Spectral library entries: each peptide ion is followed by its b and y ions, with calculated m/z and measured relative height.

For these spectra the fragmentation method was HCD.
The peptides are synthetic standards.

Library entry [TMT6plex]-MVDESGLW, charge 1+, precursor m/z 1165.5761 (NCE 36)
205.10	3	y(1)
361.21	68	b(1)
460.28	26	b(2)
575.31	100	b(3)
704.35	36	b(4)
791.38	29	b(5)
848.40	46	b(6)
961.49	9	b(7)

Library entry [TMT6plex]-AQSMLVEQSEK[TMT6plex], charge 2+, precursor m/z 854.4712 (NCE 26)
301.21	75	b(1)
376.28	75	y(1)
429.27	50	b(2)
505.32	25	y(2)
516.30	50	b(3)
592.35	50	y(3)
647.34	50	b(4)
720.41	75	y(4)
760.42	75	b(5)
849.45	100	y(5)
859.49	75	b(6)
948.52	50	y(6)
988.53	50	b(7)
1061.60	50	y(7)
1116.59	25	b(8)
1192.64	25	y(8)
1279.68	25	y(9)
1332.67	25	b(10)
1407.74	25	y(10)

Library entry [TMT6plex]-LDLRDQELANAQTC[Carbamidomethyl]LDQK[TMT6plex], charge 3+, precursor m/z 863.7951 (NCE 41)
343.25	19	b(1)
364.24	5	b(4)++
376.28	63	y(1)
421.75	23	b(5)++
458.28	85	b(2)
485.78	7	b(6)++
504.33	100	y(2)
550.30	36	b(7)++
571.37	14	b(3)
606.84	21	b(8)++
619.36	39	y(3)
642.36	21	b(9)++
699.38	48	b(10)++
732.45	18	y(4)
734.90	17	b(11)++
798.93	9	b(12)++
842.49	10	b(5)
849.45	3	b(13)++
892.48	19	y(5)
993.52	14	y(6)
1066.55	4	y(16)++
1099.59	9	b(7)
1192.62	3	y(8)
1212.68	6	b(8)
1397.76	5	b(10)

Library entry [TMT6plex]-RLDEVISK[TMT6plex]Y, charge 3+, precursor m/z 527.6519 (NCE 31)
182.08	5	y(1)
307.69	100	b(3)++
372.22	46	b(4)++
386.27	4	b(1)
421.75	22	b(5)++
478.29	19	b(6)++
521.81	11	b(7)++
539.34	26	y(2)
614.38	4	b(3)
626.37	69	y(3)
700.44	10	b(8)++
739.46	31	y(4)
743.42	8	b(4)
838.52	14	y(5)
842.49	12	b(5)
955.58	4	b(6)
967.57	42	y(6)
1042.61	5	b(7)